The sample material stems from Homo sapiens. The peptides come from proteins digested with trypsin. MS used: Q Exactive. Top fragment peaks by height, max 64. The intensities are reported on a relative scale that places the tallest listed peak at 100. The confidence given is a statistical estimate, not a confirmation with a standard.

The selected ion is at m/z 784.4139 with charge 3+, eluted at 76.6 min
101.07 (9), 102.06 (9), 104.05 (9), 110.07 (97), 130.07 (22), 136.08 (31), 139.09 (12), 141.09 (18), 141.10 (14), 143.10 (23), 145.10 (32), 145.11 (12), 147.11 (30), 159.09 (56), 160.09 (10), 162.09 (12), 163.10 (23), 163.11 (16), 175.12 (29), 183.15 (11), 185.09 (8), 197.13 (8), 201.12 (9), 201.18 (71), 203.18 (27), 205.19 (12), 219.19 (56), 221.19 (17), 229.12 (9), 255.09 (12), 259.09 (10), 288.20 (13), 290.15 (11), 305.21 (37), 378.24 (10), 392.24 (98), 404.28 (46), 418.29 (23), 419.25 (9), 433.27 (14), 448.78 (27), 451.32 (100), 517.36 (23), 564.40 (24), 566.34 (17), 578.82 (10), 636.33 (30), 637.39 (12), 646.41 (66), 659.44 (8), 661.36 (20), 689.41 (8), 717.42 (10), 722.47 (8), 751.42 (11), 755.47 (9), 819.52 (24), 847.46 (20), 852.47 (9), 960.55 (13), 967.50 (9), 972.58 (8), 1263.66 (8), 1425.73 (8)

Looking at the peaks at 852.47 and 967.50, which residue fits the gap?
Spacing 115.03 -> aspartate (D), residue mass 115.03.

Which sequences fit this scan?
(+304.21)-VIEHIMEDLDTNADK(+304.21)
Certainty: firm, 99%

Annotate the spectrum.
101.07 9 unassigned
102.06 9 imm E
104.05 9 imm M
110.07 97 imm H
130.07 22 unassigned
136.08 31 unassigned
139.09 12 unassigned
141.09 18 unassigned
141.10 14 unassigned
143.10 23 unassigned
145.10 32 unassigned
145.11 12 unassigned
147.11 30 unassigned
159.09 56 unassigned
160.09 10 unassigned
162.09 12 unassigned
163.10 23 unassigned
163.11 16 unassigned
175.12 29 unassigned
183.15 11 unassigned
185.09 8 unassigned
197.13 8 unassigned
201.12 9 unassigned
201.18 71 unassigned
203.18 27 unassigned
205.19 12 unassigned
219.19 56 unassigned
221.19 17 unassigned
229.12 9 unassigned
255.09 12 unassigned
259.09 10 unassigned
288.20 13 unassigned
290.15 11 unassigned
305.21 37 cleaved tag
378.24 10 unassigned
392.24 98 b4++
404.28 46 b1+
418.29 23 unassigned
419.25 9 unassigned
433.27 14 unassigned
448.78 27 b5++
451.32 100 y1+
517.36 23 b2+
564.40 24 unassigned
566.34 17 y2+
578.82 10 b7++
636.33 30 b8++
637.39 12 unassigned
646.41 66 b3+
659.44 8 unassigned
661.36 20 unassigned
689.41 8 unassigned
717.42 10 unassigned
722.47 8 unassigned
751.42 11 y4+
755.47 9 unassigned
819.52 24 unassigned
847.46 20 unassigned
852.47 9 y5+
960.55 13 unassigned
967.50 9 y6+
972.58 8 unassigned
1263.66 8 unassigned
1425.73 8 unassigned

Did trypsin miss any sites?
None present.

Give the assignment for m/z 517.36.
Identity of m/z 517.36: b2+ - the first 2 residues (VI), charge 1+.

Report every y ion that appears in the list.
y1, y2, y4, y5 and y6.